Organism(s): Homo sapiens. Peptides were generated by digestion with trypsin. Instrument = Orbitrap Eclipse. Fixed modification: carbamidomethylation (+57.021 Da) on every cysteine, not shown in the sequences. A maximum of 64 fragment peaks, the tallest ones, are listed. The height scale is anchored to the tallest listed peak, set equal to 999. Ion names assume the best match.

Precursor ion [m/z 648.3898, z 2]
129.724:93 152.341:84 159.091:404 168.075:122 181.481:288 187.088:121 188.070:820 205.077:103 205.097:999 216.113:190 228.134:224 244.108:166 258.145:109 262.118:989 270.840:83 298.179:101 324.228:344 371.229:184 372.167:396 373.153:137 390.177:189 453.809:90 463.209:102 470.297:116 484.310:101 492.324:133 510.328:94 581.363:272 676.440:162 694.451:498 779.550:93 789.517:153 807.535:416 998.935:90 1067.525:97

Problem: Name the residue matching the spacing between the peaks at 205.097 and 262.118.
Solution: Observed difference: 57.021. Matching residue: glycine (G). Residue mass: 57.021.

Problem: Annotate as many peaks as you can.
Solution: 159.091 imm W; 187.088 y1-H2O; 205.097 y1; 228.134 internal VQ; 244.108 y2-H2O; 258.145 internal SVA; 262.118 y2; 324.228 b3; 371.229 internal ISVA; 372.167 y3-H2O; 373.153 y3-NH3; 390.177 y3; 510.328 internal PLISV; 581.363 internal PLISVA; 676.440 b7-H2O; 694.451 b7; 789.517 b8-H2O; 807.535 b8

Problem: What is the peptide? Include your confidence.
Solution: LPLISVALVQGW
Match confidence: secure
Competing matches: none in contention

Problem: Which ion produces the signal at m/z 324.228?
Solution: The ion b3 gives the peak at m/z 324.228; it corresponds to the first 3 residues (LPL), charge 1+.